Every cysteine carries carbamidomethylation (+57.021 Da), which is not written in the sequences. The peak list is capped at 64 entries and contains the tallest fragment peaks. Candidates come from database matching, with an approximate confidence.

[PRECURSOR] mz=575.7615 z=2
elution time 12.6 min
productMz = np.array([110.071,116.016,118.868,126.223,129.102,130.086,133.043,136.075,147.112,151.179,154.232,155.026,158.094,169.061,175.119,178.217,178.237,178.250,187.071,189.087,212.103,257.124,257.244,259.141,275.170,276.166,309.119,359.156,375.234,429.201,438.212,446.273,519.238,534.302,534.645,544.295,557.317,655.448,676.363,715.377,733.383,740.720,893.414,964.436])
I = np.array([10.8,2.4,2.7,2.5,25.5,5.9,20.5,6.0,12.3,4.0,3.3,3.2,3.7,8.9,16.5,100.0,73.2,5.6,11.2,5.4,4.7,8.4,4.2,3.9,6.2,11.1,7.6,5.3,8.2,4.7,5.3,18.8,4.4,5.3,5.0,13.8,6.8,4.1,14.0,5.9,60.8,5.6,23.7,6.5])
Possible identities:
#1 EGACGTEAVTR	firm
Mods: only the fixed ones; Elemental formula: C44H75N15O19S; Error: +0.0 ppm; Measured neutral mass: 1149.508 Da; Order not fixed by the main ion series: E1-G2, T6-E7
Peak annotations:
y7: 733.383
y8: 893.414
immonium C(cam): 133.043
y4: 446.273
y1: 175.119
y6: 676.363
b2: 187.071
y2: 276.166
b2-18: 169.061
y3: 375.234
y7-18: 715.377
internal GTEA: 359.156
y2-17: 259.141
y1-17: 158.094

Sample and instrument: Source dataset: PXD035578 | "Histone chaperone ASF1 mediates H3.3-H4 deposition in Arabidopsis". Taxonomy: Arabidopsis thaliana. The study asks whether the Arabidopsis histone chaperone ASF1 works with the HIRA (H3.3) or CAF-1 (H3.1) deposition pathway. Immunoprecipitation-mass spectrometry of tagged ASF1A and ASF1B from inflorescences identified interacting proteins, alongside genetic, chromatin and transcriptomic analyses of asf1 mutants. Enzyme: trypsin. Fragmentation mode: HCD.